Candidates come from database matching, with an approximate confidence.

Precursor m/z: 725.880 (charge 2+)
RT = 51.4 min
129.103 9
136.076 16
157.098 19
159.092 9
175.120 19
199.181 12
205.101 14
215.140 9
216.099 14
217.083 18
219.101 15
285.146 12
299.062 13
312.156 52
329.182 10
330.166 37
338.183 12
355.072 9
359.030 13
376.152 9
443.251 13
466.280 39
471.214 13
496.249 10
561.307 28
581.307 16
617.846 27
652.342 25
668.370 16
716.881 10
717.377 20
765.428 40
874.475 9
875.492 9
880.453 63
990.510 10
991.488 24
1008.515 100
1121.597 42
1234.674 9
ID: N[Deamidated]TLLQDLADKYR (0.90)
Modified residues: deamidation on N1; Molecular formula: C63H103N17O22; Calculated mass: 1449.7464 Da; Intensity explained: 78%; Residues the ladder does not order: none
Matched peaks: y1 (175.120) | y2 (338.183) | y3 (466.280) | y4 (581.307) | y5 (652.342) | y6 (765.428) | y7 (880.453) | y8 (1008.515) | y9 (1121.597) | y9^2+ (561.307) | y10 (1234.674) | y10^2+ (617.846) | y11^2+ (668.370) | b2 (217.083) | b3 (330.166) | b4 (443.251) | y8-H2O (990.510) | y8-NH3 (991.488) | y8-NH3^2+ (496.249) | b3-H2O (312.156) | p-H2O^2+ (716.881) | p-NH3^2+ (717.377) | internal-TL (215.140) | immonium Y (136.076)

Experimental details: The sample was prepared from Homo sapiens. Proteins were cut into peptides with trypsin. Fragmentation was carried out by HCD.